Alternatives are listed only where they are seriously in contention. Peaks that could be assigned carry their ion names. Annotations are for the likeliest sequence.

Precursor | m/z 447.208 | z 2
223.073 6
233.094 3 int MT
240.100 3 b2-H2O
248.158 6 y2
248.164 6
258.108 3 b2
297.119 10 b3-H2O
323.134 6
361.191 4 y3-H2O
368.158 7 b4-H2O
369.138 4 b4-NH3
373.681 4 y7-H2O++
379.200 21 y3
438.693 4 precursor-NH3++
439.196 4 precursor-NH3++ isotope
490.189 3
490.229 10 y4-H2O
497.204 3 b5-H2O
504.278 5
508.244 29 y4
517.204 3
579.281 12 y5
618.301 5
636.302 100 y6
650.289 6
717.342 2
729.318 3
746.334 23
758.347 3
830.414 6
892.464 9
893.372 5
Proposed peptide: EQGAEMTK 99%
Modified residues: none
Formula: C35H60N10O15S
Theoretical neutral mass: 892.3960 Da
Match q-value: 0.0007
Order not shown by the fragments: E1-Q2, T7-K8

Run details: Digested with trypsin. The mass spectrometer was timsTOF HT.